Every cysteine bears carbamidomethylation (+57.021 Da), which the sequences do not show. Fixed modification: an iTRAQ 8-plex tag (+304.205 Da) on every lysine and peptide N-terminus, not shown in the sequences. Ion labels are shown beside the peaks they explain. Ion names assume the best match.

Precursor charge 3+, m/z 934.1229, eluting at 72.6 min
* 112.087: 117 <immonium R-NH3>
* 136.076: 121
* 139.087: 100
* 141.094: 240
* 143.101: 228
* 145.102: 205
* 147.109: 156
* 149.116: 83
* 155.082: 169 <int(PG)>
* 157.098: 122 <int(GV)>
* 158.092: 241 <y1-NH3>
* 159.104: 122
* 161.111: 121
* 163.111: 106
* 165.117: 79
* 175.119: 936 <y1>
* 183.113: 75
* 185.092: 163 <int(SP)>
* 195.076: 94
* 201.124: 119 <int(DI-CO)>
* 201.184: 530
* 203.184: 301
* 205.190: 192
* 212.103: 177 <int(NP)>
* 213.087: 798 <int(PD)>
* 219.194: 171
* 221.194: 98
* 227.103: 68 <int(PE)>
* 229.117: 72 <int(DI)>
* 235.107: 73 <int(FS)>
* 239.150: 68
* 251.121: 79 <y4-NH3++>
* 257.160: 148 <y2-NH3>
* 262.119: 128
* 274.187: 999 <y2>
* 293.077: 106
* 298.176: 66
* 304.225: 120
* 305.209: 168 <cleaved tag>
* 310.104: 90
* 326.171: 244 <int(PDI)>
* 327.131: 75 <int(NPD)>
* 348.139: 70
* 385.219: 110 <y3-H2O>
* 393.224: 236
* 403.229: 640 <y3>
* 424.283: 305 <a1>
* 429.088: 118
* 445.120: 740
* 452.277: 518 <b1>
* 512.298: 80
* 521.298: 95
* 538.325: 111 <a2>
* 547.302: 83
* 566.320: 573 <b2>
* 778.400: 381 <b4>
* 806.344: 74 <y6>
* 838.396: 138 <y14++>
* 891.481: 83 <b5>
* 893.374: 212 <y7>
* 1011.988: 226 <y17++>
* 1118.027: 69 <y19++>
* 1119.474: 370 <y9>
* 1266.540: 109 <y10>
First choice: FNPDIFSPGVRFPESCQDEVR
Posterior probability: 0.99
PTMs: only the fixed ones | Formula: C117[13C]7H186N33[15N]O38S | Backbone bonds with an ion: 12 of 20 | Observed mass: 2799.347 Da

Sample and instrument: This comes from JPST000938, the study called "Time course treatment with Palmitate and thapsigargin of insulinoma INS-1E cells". The sample derives from Rattus rattus. The sample: material: INS-1E insulinoma cells; strain: INS-1E. Protein cleavage by trypsin. Instrument: LTQ Orbitrap Velos (fragmentation by HCD).